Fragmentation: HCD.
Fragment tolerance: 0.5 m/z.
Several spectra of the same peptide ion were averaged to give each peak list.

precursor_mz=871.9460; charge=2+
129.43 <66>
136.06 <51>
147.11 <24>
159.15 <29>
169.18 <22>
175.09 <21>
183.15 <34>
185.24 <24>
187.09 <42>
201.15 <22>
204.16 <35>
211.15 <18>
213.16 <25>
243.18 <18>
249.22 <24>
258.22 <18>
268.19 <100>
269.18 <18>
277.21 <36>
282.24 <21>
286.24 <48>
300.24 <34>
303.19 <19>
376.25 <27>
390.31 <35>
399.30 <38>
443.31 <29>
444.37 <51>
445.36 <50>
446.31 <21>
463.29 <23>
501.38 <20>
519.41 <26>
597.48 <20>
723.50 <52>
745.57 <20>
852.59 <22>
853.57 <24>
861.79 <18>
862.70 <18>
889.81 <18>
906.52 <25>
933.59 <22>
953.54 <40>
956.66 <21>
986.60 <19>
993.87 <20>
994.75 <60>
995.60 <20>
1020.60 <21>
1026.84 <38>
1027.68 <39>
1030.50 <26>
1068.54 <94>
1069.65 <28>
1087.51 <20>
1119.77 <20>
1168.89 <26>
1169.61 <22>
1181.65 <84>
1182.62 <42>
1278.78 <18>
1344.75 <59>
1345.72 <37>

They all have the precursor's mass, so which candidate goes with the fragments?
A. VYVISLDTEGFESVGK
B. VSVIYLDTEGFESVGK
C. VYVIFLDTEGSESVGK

Result: B, VSVIYLDTEGFESVGK. Series b and y, matched ions: 11 for A, 15 for B and 5 for C.

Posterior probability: 99%
What each peak is:
- 136.06: Imm-Y
- 147.11: y1
- 159.15: a2
- 169.18: b2-18
- 187.09: b2
- 204.16: y2
- 258.22: a3
- 268.19: b3-18
- 286.24: b3
- 303.19: y3
- 390.31: y4
- 399.30: b4
- 501.38: y5-18
- 519.41: y5
- 723.50: y7
- 852.59: y8
- 953.54: y9
- 1020.60: b9
- 1068.54: y10
- 1069.65: y10 M+1
- 1181.65: y11
- 1182.62: y11 M+1
- 1344.75: y12
- 1345.72: y12 M+1